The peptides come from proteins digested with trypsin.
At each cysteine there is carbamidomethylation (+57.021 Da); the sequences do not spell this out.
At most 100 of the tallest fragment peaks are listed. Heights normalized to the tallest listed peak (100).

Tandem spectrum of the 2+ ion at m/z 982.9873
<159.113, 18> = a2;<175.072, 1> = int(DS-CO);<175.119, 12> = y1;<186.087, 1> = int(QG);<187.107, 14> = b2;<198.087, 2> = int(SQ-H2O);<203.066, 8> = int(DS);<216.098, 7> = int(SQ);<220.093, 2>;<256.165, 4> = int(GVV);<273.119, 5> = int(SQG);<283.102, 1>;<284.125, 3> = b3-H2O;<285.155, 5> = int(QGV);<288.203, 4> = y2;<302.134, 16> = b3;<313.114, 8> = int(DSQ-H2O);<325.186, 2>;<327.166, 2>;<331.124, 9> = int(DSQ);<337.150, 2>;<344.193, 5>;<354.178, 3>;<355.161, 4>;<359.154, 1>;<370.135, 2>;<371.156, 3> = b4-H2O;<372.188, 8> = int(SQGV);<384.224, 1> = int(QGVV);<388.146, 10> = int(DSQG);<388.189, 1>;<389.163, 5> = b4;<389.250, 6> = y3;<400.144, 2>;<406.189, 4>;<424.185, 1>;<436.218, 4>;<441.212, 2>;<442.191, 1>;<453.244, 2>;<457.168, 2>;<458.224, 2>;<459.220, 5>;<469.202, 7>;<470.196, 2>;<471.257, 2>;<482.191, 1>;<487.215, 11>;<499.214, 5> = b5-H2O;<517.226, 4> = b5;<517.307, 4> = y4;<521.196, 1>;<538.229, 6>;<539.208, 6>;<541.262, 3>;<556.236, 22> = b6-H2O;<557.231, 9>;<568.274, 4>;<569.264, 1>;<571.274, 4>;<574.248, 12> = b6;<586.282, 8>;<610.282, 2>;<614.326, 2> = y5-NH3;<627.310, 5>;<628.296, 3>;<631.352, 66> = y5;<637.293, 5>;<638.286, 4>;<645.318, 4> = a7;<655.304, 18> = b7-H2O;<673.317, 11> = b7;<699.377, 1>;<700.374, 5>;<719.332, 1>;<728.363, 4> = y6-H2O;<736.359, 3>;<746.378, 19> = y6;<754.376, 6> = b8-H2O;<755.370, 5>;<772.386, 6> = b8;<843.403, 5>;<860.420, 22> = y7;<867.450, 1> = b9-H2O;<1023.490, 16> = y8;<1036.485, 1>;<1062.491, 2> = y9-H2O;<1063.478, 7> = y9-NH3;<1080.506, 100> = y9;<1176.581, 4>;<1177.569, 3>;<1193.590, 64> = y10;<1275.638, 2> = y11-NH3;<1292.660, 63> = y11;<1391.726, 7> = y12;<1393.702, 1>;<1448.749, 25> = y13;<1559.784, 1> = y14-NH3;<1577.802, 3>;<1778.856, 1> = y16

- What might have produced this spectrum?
  SVDSQGVVIGYNN[+0.9840]NQTLR
Match probability: 0.98

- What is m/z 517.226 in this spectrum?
  m/z 517.226 is due to b5, that is, the first 5 residues (SVDSQ), charge 1+.

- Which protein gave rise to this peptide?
  HugZ family heme oxygenase (HG562_01845, A0AAE7TS34, Helicobacter pylori), residues 37 to 54.

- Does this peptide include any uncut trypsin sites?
  None present.

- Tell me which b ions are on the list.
  b2, b3, b4, b5, b6, b7 and b8.